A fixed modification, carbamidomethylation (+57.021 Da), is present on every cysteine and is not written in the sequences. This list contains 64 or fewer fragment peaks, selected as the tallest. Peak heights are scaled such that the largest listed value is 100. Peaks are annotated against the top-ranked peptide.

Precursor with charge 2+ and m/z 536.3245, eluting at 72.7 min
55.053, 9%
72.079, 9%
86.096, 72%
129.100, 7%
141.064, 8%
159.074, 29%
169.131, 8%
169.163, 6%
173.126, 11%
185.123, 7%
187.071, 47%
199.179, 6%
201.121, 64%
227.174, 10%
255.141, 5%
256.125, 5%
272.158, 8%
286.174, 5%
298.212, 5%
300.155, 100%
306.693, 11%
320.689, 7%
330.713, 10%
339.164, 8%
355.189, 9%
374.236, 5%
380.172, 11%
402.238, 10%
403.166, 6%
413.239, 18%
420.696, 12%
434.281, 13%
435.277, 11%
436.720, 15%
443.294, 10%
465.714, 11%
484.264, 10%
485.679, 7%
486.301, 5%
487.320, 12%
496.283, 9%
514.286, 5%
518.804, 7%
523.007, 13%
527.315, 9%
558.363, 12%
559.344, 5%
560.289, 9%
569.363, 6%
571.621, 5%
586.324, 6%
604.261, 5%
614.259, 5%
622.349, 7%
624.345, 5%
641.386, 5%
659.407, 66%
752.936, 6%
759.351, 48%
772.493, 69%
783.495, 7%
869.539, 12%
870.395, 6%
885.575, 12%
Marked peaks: 86.096 [Imm-L/I], 159.074 [a2], 187.071 [b2], 199.179 [internal LI-CO], 227.174 [internal LI], 272.158 [a3], 286.174 [internal ITA], 298.212 [internal ALI], 300.155 [b3], 374.236 [y3], 413.239 [b4], 434.281 [y8-H2O 2+], 443.294 [y8 2+], 487.320 [y4], 514.286 [b5], 527.315 [precursor-H2O 2+], 558.363 [y5], 659.407 [y6], 772.493 [y7], 885.575 [y8]
Possible peptides:
* DALITALLNK (confidence 99%)
Formula: C48H86N12O15
Mass error: +0.8 ppm
Matched intensity: 53%
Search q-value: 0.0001

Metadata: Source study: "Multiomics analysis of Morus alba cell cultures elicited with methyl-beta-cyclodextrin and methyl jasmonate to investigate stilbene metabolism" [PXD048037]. Organism(s): Morus alba. The sample: material: suspension culture cells; extract: total protein, phenol extraction, tryptic digest. Cleavage enzyme: trypsin. Spectra were recorded on 6550 iFunnel Q-TOF LC/MS using CID fragmentation.